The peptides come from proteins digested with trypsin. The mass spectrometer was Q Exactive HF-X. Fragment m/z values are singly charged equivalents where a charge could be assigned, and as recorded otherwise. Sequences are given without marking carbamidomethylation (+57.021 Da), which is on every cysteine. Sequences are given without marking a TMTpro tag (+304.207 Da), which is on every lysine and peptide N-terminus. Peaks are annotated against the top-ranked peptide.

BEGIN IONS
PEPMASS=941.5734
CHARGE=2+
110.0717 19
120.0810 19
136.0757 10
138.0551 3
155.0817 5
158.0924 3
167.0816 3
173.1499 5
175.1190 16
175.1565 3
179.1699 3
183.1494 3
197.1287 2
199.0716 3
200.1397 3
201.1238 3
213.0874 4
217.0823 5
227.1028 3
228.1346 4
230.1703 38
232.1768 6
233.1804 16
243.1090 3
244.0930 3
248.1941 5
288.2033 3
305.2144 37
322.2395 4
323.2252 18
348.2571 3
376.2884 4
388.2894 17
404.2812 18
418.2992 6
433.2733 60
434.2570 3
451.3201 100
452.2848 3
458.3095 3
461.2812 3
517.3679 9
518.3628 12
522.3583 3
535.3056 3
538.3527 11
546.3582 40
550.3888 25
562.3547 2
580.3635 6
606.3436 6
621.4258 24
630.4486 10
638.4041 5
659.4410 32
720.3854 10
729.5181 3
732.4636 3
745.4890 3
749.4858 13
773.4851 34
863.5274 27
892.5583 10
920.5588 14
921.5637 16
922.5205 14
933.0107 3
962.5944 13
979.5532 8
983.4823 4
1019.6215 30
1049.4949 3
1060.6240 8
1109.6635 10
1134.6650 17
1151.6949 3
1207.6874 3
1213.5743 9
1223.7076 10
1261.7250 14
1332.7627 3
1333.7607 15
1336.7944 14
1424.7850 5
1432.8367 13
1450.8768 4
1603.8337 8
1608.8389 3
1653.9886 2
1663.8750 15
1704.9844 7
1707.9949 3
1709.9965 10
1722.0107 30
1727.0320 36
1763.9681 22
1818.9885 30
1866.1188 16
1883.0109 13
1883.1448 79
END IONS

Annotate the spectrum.
451.3201 (y1), 433.2733 (b1), 546.3582 (b2), 305.2144 (intact tag), 773.4851 (b4), 659.4410 (b3), 1019.6215 (b6), 863.5274 (y5), 550.3888 (y2), 621.4258 (y3), 120.0810 (imm. F), 1261.7250 (b8), 1336.7944 (y9), 920.5588 (b5), 1432.8367 (y10-NH3), 962.5944 (y6), 749.4858 (y4), 518.3628 (a2), 1223.7076 (y8), 892.5583 (a5), 1109.6635 (y7), 228.1346 (int(LN)), 732.4636 (y4-NH3), 200.1397 (int(LN-CO)), 745.4890 (a4), 243.1090 (int(NQ)), 1332.7627 (b9)

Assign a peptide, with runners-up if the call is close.
QILNFVNQAVK (prob. 99%)

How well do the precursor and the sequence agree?
With a calculated m/z of 941.5739, the error comes to -0.6 ppm.